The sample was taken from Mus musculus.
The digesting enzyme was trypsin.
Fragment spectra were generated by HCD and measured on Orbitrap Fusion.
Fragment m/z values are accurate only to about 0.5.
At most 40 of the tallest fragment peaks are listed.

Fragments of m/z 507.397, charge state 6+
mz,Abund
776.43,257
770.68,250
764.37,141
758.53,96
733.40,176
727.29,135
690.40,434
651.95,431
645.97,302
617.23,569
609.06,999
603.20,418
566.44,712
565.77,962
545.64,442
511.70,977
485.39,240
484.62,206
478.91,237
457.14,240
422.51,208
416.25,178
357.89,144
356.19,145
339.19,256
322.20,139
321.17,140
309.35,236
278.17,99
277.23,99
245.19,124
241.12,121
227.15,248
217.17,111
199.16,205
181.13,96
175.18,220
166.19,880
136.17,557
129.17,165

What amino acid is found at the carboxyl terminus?
Arginine, i.e. R.

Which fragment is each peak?
m/z 609.06: b10++ or y13+++
m/z 511.70: y11+++
m/z 565.77: y12+++
m/z 166.19: y2++
m/z 617.23: b5
m/z 136.17: imm Y
m/z 690.40: y15+++
m/z 651.95: y14+++
m/z 339.19: b3
m/z 478.91: y7++
m/z 309.35: b5++
m/z 175.18: y1
m/z 422.51: b7++ or y6++
m/z 733.40: y16+++ or b17+++
m/z 357.89: b6++
m/z 321.17: b3-H2O

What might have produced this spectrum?
SNHYDPEEDEEYYRKQLSYFDRR 99%

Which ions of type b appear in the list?
b3, b5 and b6.

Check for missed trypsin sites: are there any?
n = 3; after R14, K15 and R22.

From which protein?
Tight junction protein 1 (Tjp1, P39447), residues 1342 to 1364.

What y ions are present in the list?
y1, y2, y7, y11, y12, y14 and y15.